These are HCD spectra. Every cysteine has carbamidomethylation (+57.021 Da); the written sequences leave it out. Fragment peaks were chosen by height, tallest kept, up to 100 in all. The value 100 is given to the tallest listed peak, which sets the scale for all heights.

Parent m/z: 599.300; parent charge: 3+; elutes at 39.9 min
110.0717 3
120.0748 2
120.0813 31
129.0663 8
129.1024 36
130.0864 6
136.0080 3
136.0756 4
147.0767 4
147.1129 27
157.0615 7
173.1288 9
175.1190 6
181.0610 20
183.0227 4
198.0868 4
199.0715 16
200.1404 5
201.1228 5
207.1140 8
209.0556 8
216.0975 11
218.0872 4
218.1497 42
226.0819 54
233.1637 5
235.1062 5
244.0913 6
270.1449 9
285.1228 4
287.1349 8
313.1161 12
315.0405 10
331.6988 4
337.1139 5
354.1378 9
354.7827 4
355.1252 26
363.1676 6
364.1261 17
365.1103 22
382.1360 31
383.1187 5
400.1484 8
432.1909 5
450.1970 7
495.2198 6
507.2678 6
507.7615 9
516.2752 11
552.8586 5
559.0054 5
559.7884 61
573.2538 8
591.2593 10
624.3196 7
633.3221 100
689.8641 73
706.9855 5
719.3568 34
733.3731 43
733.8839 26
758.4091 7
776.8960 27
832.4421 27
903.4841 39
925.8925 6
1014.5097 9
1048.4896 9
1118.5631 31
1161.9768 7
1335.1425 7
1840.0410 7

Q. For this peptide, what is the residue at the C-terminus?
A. K, that is, lysine.

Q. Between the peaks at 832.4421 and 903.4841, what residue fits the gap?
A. Gap: 71.0420 | Match: alanine (A) | Residue mass: 71.0371

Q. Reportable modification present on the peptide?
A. Modifications to report: none.

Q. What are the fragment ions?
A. 147.1129 -> y1, 218.1497 -> y2, 591.2593 -> y5, 719.3568 -> y6, 832.4421 -> y7, 903.4841 -> y8, 516.2752 -> y9++, 1118.5631 -> y10, 559.7884 -> y10++, 633.3221 -> y11++, 689.8641 -> y12++, 733.3731 -> y13++, 776.8960 -> y14++, 244.0913 -> b2, 129.1024 -> y1-H2O, 130.0864 -> y1-NH3, 200.1404 -> y2-H2O, 201.1228 -> y2-NH3, 573.2538 -> y5-H2O, 1014.5097 -> y9-NH3, 507.2678 -> y9-H2O++, 507.7615 -> y9-NH3++, 624.3196 -> y11-H2O++, 226.0819 -> b2-H2O, 313.1161 -> b3-H2O, 400.1484 -> b4-H2O, 216.0975 -> a2, 207.1140 -> internal-FS-CO, 235.1062 -> internal-FS, 287.1349 -> internal-SQA, 363.1676 -> internal-FSQ, 120.0813 -> immonium F

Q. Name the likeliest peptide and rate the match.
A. ENSSLFSQALKDEEAK
How sure: 0.90

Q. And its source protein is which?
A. Coiled-coil domain-containing protein 89 (CCDC89, Q8N998), residues 160 to 175.